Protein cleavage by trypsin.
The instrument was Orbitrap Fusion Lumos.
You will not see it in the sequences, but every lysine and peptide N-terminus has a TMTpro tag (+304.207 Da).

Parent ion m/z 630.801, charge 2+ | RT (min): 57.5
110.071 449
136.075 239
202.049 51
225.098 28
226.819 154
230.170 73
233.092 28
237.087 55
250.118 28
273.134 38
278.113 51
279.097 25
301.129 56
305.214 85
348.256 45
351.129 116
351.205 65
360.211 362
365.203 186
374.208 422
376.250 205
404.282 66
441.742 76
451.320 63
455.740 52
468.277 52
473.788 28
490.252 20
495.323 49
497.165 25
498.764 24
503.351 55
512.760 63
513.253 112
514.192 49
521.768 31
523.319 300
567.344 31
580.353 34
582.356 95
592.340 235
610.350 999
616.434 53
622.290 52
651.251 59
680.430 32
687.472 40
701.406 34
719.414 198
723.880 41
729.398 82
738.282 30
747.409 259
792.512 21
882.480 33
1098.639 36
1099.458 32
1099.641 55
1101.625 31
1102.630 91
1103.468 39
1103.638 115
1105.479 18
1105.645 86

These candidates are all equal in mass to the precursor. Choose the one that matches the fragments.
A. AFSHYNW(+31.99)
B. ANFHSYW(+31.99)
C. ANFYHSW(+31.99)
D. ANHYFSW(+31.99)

A, sequence AFSHYNW(+31.99). Matched fragment ions of the b and y series: 12 for A, 3 for B, 3 for C and 3 for D.

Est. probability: 90%
Fragment matches: y1 = 237.09, y2 = 351.13, y3 = 514.19, y4 = 651.25, y5 = 738.28, b1 = 376.25, b2 = 523.32, b3 = 610.35, b4 = 747.41, b4++ = 374.21, b5++ = 455.74, b6++ = 512.76, y3-NH3 = 497.17, b3-H2O = 592.34, b4-H2O = 729.40, b4-H2O++ = 365.20, a1 = 348.26, a2 = 495.32, a3 = 582.36, a4 = 719.41, p-NH3++ = 622.29, int(SH) = 225.10, int(YN-CO) = 250.12, int(HY-CO) = 273.13, int(YN) = 278.11, int(HY) = 301.13, imm(H) = 110.07, imm(Y) = 136.08, tag ion = 305.21